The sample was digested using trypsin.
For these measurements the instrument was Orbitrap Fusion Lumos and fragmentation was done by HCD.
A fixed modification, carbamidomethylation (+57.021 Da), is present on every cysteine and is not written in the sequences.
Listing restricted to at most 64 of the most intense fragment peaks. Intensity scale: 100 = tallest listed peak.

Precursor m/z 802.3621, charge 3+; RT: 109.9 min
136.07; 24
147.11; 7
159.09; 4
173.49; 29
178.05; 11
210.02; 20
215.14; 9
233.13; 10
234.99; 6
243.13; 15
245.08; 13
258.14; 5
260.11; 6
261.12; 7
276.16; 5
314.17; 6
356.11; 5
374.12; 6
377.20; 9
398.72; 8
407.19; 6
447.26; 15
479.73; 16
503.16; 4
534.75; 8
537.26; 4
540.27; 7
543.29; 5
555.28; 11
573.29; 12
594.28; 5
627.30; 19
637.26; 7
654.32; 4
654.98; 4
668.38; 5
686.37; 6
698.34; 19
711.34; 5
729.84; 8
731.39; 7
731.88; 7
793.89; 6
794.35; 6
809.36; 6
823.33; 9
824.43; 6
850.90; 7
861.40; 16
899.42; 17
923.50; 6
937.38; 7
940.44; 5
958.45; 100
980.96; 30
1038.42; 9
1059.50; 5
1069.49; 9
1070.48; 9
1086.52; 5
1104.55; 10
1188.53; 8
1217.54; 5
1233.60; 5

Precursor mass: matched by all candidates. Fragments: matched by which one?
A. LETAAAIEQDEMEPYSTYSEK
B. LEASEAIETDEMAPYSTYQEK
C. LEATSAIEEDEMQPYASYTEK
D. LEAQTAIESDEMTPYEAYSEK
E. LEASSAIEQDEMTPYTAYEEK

C fits best.

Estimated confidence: 99%
Assignments: y1 at 147.11, y2 at 276.16, y3 at 377.20, y4 at 540.27, y5 at 627.30, y6 at 698.34, y7 at 861.40, y8 at 958.45, y8 2+ at 479.73, y9 at 1086.52, y10 at 1217.54, b2 at 243.13, b3 at 314.17, b6 at 573.29, b7 at 686.37, b10 at 1059.50, b11 at 1188.53, y2-H2O at 258.14, y8-H2O at 940.44, y9-NH3 at 1069.49, y9-H2O 2+ at 534.75, b6-H2O at 555.28, a2 at 215.14, internal PY-CO at 233.13, internal ED at 245.08, internal MQ at 260.11, internal PY at 261.12, internal EED-H2O at 356.11, internal EED at 374.12, internal EEDE at 503.16, immonium Y at 136.07